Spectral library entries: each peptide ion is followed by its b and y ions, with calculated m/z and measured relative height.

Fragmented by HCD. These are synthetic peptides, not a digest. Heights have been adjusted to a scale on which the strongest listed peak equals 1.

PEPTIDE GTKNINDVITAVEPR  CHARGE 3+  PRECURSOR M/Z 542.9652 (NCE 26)
159.076/0.02 <b2>,175.119/0.02 <y1>,250.645/0.02 <y4^2>,272.172/0.21 <y2>,286.164/0.02 <y5^2>,287.171/0.02 <b3>,
336.687/0.13 <y6^2>,372.188/0.15 <b7^2>,393.229/0.08 <y7^2>,401.214/0.16 <y3>,421.722/0.13 <b8^2>,478.264/0.03 <b9^2>,
500.283/0.51 <y4>,514.298/0.04 <b5>,528.788/0.10 <b10^2>,564.306/0.01 <b11^2>,571.320/0.43 <y5>,628.341/0.04 <b6>,
672.367/1.00 <y6>,743.368/0.30 <b7>,785.452/0.34 <y7>,842.437/0.36 <b8>,955.521/0.08 <b9>

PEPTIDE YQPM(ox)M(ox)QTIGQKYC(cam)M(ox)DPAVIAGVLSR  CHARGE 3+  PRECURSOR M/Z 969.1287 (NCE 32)
175.119/0.14 <y1>,262.151/0.04 <y2>,292.129/0.27 <b2>,375.235/0.07 <y3>,491.806/0.07 <y10^2>,531.325/0.18 <y5>,
602.362/0.31 <y6>,715.446/0.40 <y7>,814.515/0.15 <y8>,848.431/0.11 <y15^2>,885.552/0.08 <y9>,912.461/0.03 <y16^2>,
940.971/0.19 <y17^2>,982.604/1.00 <y10>,997.514/0.08 <y18^2>,1048.037/0.10 <y19^2>,1097.631/0.12 <y11>,1112.067/0.03 <y20^2>,
1185.584/0.08 <y21^2>,1244.667/0.17 <y12>,1307.628/0.11 <y23^2>,1404.697/0.10 <y13>,1567.761/0.05 <y14>

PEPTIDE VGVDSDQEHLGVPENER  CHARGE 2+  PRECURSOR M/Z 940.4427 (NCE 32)
157.097/0.02 <b2>,175.119/0.10 <y1>,304.162/0.02 <y2>,371.193/0.03 <b4>,418.204/0.09 <y3>,458.225/0.02 <b5>,
525.770/0.03 <y9^2>,573.251/0.03 <b6>,590.291/0.02 <y10^2>,644.300/1.00 <y5>,654.321/0.02 <y11^2>,701.310/0.01 <b7>,
711.834/0.02 <y12^2>,743.368/0.09 <y6>,755.350/0.13 <y13^2>,800.390/0.58 <y7>,812.864/0.07 <y14^2>,830.353/0.04 <b8>,
862.398/0.02 <y15^2>,890.908/0.05 <y16^2>,913.474/0.27 <y8>,967.412/0.19 <b9>,1050.533/0.24 <y9>,1080.496/0.15 <b10>,
1137.517/0.17 <b11>,1179.575/0.09 <y10>,1236.585/0.22 <b12>,1307.634/0.05 <y11>,1422.661/0.03 <y12>,1509.693/0.02 <y13>,
1624.720/0.02 <y14>

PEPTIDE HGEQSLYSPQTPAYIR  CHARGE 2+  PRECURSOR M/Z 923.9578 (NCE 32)
175.119/0.22 <y1>,195.088/0.66 <b2>,288.203/0.09 <y2>,324.130/0.31 <b3>,451.266/0.03 <y3>,452.189/0.26 <b4>,
539.221/0.18 <b5>,619.356/0.42 <y5>,652.305/0.27 <b6>,720.404/0.11 <y6>,815.368/0.25 <b7>,848.462/0.04 <y7>,
902.400/0.21 <b8>,945.515/1.00 <y8>,1032.547/0.76 <y9>,1127.512/0.05 <b10>,1195.611/0.77 <y10>,1228.559/0.06 <b11>,
1308.695/0.25 <y11>,1395.727/0.32 <y12>,1523.785/0.21 <y13>,1652.828/0.19 <y14>,1709.849/0.22 <y15>

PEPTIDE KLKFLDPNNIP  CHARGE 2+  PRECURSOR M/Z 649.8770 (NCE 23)
116.071/0.17 <y1>,229.155/0.03 <y2>,242.186/0.02 <b2>,529.287/0.02 <y9^2>,535.803/0.23 <b9^2>,554.293/0.03 <y5>,
592.345/1.00 <b10^2>,630.434/0.03 <b5>,745.461/0.06 <b6>,956.556/0.01 <b8>,1070.599/0.05 <b9>,1170.652/0.01 <y10>,
1183.683/0.06 <b10>

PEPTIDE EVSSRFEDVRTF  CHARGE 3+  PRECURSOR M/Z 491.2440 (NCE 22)
166.086/0.02 <y1>,229.118/0.04 <b2>,261.655/0.01 <y4^2>,319.169/0.01 <y5^2>,423.235/0.05 <y3>,457.224/0.02 <y7^2>,
522.303/0.11 <y4>,535.275/0.07 <y8^2>,578.791/0.20 <y9^2>,622.307/1.00 <y10^2>,637.330/0.23 <y5>,671.841/0.03 <y11^2>,
766.373/0.05 <y6>,913.441/0.02 <y7>

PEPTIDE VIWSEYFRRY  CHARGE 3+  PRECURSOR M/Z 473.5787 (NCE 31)
182.081/0.04 <y1>,213.160/0.05 <b2>,402.711/0.04 <y5^2>,467.233/0.01 <y6^2>,510.749/0.11 <y7^2>,603.788/1.00 <y8^2>,
660.330/0.15 <y9^2>

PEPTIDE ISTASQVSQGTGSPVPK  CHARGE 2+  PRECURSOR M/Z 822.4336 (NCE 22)
147.113/0.02 <y1>,201.123/0.03 <b2>,244.166/1.00 <y2>,302.171/0.03 <b3>,343.234/0.02 <y3>,373.208/0.08 <b4>,
440.287/0.25 <y4>,460.240/0.04 <b5>,527.319/0.15 <y5>,584.340/0.19 <y6>,588.299/0.14 <b6>,592.817/0.02 <y12^2>,
636.333/0.04 <y13^2>,671.852/0.04 <y14^2>,685.388/0.09 <y7>,687.367/0.33 <b7>,722.376/0.21 <y15^2>,742.409/0.34 <y8>,
765.892/0.07 <y16^2>,774.399/0.05 <b8>,870.468/0.15 <y9>,902.458/0.12 <b9>,957.500/0.91 <y10>,959.479/0.04 <b10>,
1056.568/0.35 <y11>,1060.527/0.06 <b11>,1117.548/0.06 <b12>,1184.627/0.16 <y12>,1204.580/0.11 <b13>,1271.659/0.27 <y13>,
1342.696/0.06 <y14>,1400.702/0.40 <b15>,1443.744/0.02 <y15>